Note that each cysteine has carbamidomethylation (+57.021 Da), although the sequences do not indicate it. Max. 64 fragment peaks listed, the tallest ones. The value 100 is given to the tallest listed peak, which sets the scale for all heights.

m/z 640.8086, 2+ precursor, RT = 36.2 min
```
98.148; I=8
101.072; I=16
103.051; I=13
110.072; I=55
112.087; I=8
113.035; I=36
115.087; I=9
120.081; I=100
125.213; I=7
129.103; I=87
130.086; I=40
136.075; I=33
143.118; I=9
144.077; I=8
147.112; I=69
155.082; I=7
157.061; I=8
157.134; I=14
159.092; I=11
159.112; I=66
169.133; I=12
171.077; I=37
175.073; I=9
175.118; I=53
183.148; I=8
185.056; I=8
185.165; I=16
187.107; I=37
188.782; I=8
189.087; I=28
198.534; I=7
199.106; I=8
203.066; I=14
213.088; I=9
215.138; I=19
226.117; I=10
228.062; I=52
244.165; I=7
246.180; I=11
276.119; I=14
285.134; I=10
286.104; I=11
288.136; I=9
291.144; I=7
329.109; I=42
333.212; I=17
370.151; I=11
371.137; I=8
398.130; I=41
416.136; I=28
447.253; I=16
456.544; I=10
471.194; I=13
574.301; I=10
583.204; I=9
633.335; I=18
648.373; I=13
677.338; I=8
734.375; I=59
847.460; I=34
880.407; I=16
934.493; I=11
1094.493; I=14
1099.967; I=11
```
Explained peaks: [(147.112, "y1"), (246.180, "y2"), (333.212, "y3"), (447.253, "y4"), (633.335, "y5"), (734.375, "y6"), (847.460, "y7"), (934.493, "y8"), (129.103, "y1-H2O"), (130.086, "y1-NH3"), (228.062, "b2-H2O"), (329.109, "b3-H2O"), (416.136, "b4-H2O"), (103.051, "a1"), (159.092, "imm W")]
Top candidate: (+43.01)-SDTSLTWNSVK, high
Formula: C54H85N15O21 | Precursor error: -1.4 ppm | Bond coverage: 8 of 10 | Taxon: Homo sapiens | Stretches of unproven order: S1-T3

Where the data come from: The origin of the sample is Homo sapiens. Recorded for this sample: material: lung tissue; clinical group: adjacent non-tumor lung; method: label-free LC-MS/MS, Q Exactive, basic reversed-phase fractionation; fraction: bRPLC fraction 09. Cleavage enzyme: trypsin. Spectra were acquired by HCD fragmentation.